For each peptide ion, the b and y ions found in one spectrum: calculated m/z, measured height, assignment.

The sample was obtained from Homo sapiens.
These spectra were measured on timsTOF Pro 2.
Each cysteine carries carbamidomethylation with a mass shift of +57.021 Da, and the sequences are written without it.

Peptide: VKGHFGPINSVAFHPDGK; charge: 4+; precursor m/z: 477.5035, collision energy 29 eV
277.140|27% [y(5) 2+] 319.161|96% [y(3)] 362.200|56% [b(7) 2+] 416.214|100% [y(4)] 418.742|87% [b(8) 2+]
422.251|76% [b(4)] 475.764|10% [b(9) 2+] 479.243|37% [y(9) 2+] 519.280|28% [b(10) 2+] 536.265|33% [y(10) 2+]
553.273|25% [y(5)] 569.319|66% [b(5)] 604.333|13% [b(12) 2+] 626.341|36% [b(6)] 700.341|67% [y(6)]
723.394|36% [b(7)] 771.378|48% [y(7)] 840.418|15% [y(16) 2+] 870.447|25% [y(8)] 950.521|12% [b(9)]
957.479|24% [y(9)] 1071.522|11% [y(10)]

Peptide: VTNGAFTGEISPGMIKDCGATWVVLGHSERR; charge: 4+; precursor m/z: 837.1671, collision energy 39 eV
315.166|38% [b(3)] 331.220|31% [y(2)] 342.680|63% [y(5) 2+] 372.188|47% [b(4)] 443.225|38% [b(5)]
477.267|67% [y(8) 2+] 547.295|11% [y(4)] 670.365|52% [y(11) 2+] 741.375|21% [y(6)] 814.410|34% [y(14) 2+]
871.923|93% [y(15) 2+] 935.971|9% [y(16) 2+] 953.528|32% [y(8)] 990.489|20% [b(10)] 992.513|100% [y(17) 2+]
1052.596|21% [y(9)] 1077.521|40% [b(11)] 1086.544|10% [y(19) 2+] 1135.070|100% [y(20) 2+] 1178.586|37% [y(21) 2+]
1231.595|47% [b(13)] 1235.128|20% [y(22) 2+] 1328.160|24% [y(24) 2+] 1362.636|44% [b(14)] 1378.684|32% [y(25) 2+]
1452.218|40% [y(26) 2+]

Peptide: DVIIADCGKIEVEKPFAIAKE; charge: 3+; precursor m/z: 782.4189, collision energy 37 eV
276.155|36% [y(2)] 328.187|41% [b(3)] 347.193|16% [y(3)] 388.221|52% [y(7) 2+] 441.271|100% [b(4)]
512.308|46% [b(5)] 531.314|49% [y(5)] 627.335|35% [b(6)] 775.435|40% [y(7)] 779.946|81% [y(14) 2+]
903.530|65% [y(8)] 917.474|65% [y(16) 2+] 952.993|43% [y(17) 2+] 1009.535|81% [y(18) 2+] 1032.572|41% [y(9)]
1066.077|92% [y(19) 2+] 1085.566|32% [b(10)] 1131.641|83% [y(10)] 1260.683|51% [y(11)] 1313.677|33% [b(12)]
1558.884|56% [y(14)]

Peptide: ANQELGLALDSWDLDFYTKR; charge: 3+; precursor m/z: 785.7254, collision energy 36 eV
303.214|93% [y(2)] 314.146|100% [b(3)] 404.262|32% [y(3)] 415.214|44% [y(6) 2+] 443.188|23% [b(4)]
471.756|42% [y(7) 2+] 529.269|10% [y(8) 2+] 556.273|12% [b(5)] 567.325|21% [y(4)] 613.294|16% [b(6)]
665.825|69% [y(10) 2+] 714.393|58% [y(5)] 723.338|29% [y(11) 2+] 726.378|10% [b(7)] 779.880|71% [y(12) 2+]
815.399|37% [y(13) 2+] 829.420|76% [y(6)] 871.941|54% [y(14) 2+] 900.452|80% [y(15) 2+] 942.504|25% [y(7)]
956.994|42% [y(16) 2+] 1021.515|52% [y(17) 2+] 1057.531|37% [y(8)] 1085.544|49% [y(18) 2+] 1243.611|48% [y(9)]
1330.643|10% [y(10)] 1445.670|21% [y(11)] 1558.754|11% [y(12)]

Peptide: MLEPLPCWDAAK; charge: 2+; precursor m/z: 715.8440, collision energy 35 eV
245.132|63% [b(2)] 289.187|32% [y(3)] 374.174|70% [b(3)] 404.214|30% [y(4)] 471.227|59% [b(4)]
584.311|62% [b(5)] 590.293|100% [y(5)] 847.377|57% [y(7)] 1057.514|32% [y(9)] 1186.556|91% [y(10)]

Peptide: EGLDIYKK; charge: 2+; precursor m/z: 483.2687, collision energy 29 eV
275.208|54% [y(2)] 415.182|28% [b(4)] 438.271|55% [y(3)] 528.266|54% [b(5)] 551.355|35% [y(4)]
666.382|100% [y(5)] 779.466|34% [y(6)] 819.425|17% [b(7)] 836.488|31% [y(7)]